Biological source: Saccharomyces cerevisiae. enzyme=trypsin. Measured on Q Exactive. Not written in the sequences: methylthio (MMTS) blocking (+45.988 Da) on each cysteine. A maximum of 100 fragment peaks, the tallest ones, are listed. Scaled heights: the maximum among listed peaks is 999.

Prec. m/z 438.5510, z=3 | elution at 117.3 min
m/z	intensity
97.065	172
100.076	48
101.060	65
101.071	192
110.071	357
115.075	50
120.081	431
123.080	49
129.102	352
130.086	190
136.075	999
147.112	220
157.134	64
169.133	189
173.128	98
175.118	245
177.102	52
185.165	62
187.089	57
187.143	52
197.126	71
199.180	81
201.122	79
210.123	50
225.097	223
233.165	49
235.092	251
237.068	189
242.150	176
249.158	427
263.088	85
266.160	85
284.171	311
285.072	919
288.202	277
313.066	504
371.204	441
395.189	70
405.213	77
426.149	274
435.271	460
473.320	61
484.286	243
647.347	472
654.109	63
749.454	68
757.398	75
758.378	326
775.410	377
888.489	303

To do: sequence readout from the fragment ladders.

From precursor m/z 438.5510 and charge 3+, the neutral mass comes to 1312.631 Da.

y series from the C-terminal end, starting value H2O + H+ (19.018):
y1 147.112: +128.094 = K
y2 284.171: +137.059 = H
y3 371.204: +87.033 = S
y4 484.286: +113.082 = L/I
y5 647.347: +163.061 = Y
y6 775.410: +128.063 = Q
y7 888.489: +113.079 = L/I
Step from the final y ion to the whole peptide (MH+): 425.15 = an unresolved gap

b ladder as read from the N-terminus, with a proton (1.007) as the base:
b2 263.088: +262.081 = a gap consistent with C(+45.99) + L/I, or D + F, or D + M(+15.99), or M + M
b3 426.149: +163.061 = Y

That gives <262.081>YLQYLSHK; these steps do not settle the rest. Mass does not tell L from I, so L stands for either.

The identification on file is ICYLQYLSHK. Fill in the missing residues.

IC[Methylthio] weighs 262.081, for the gap of 262.081.
Peptide mass: 1312.631 Da (calculated).

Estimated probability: 99%
Peak annotations: 101.071 = immonium Q, 110.071 = immonium H, 129.102 = y1-18, 130.086 = y1-17, 136.075 = immonium Y, 147.112 = y1, 173.128 = int. LS-28, 177.102 = y3-18^2+, 201.122 = int. LS, 225.097 = int. SH, 235.092 = a2, 242.150 = int. LQ, 263.088 = b2, 266.160 = y2-18, 284.171 = y2, 285.072 = int. CY-28, 313.066 = int. CY, 371.204 = y3, 405.213 = int. YLQ, 426.149 = b3, 484.286 = y4, 647.347 = y5, 757.398 = y6-18, 758.378 = y6-17, 775.410 = y6, 888.489 = y7